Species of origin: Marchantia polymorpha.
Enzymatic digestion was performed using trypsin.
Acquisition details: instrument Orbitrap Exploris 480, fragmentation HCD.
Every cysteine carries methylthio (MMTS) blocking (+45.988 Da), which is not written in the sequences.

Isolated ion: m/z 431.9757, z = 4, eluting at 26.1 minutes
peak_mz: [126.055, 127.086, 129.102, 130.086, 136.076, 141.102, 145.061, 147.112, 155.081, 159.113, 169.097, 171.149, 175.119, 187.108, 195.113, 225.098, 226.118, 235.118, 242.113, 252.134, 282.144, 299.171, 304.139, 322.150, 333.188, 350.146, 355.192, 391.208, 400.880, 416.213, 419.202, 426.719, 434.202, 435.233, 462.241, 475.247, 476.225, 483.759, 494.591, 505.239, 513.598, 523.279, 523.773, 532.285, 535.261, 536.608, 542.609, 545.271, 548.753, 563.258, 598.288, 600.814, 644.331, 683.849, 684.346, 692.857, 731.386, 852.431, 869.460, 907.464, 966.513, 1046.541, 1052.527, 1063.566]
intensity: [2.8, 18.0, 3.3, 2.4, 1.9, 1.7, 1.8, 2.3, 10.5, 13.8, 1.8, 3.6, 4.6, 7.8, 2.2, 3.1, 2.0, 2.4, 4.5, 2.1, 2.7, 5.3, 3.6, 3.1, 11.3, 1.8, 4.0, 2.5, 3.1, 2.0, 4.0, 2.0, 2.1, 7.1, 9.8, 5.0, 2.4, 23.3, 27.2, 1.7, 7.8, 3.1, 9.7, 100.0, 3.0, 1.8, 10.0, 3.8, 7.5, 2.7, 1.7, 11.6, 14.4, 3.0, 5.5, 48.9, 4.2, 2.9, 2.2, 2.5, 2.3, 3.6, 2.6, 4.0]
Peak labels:
175.119,y1 +R
333.188,y3 +AS
545.271,y5 +PD
869.460,y8 +PAR
435.233,y8^2
966.513,y9 +P
483.759,y9^2
1063.566,y10 +P
532.285,y10^2
355.192,y10^3
600.814,y11^2 +H
400.880,y11^3
644.331,y12^2 +S
692.857,y13^2 +P
462.241,y13^3
494.591,y14^3 +P
513.598,y15^3 +G
542.609,y16^3 +S
187.108,b2 +VS
684.346,y6-17
852.431,y8-17
426.719,y8-17^2
475.247,y9-17^2
1046.541,y10-17
523.279,y10-18^2
523.773,y10-17^2
683.849,y13-18^2
169.097,b2-18
226.118,b3-18
159.113,a2
127.086,internal GP-28
145.061,internal SG
155.081,internal GP
195.113,internal PP
225.098,internal SH
235.118,internal HP
242.113,internal SGP
252.134,internal GPP
282.144,internal PPS
304.139,internal PSH-18
322.150,internal PSH
419.202,internal PPSH
Leading candidate: VSGPPSHPPPARPDASR
Confidence: very strong
Runners-up: n/a
Molecular formula: C74H117N25O23
Monoisotopic mass: 1723.8754 Da
Precursor error: -1.0 ppm
Explained intensity: 87%
Bond coverage: 12 of 16
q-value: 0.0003
From protein: C2 NT-type domain-containing protein (AXG93_2884s1090, A0A176WNA3)
Position in protein: 323-339
Protein's organism: Marchantia polymorpha
Observed mass: 1723.874 Da
Order not fixed by the main ion series: P10-R12, P13-D14, A15-S16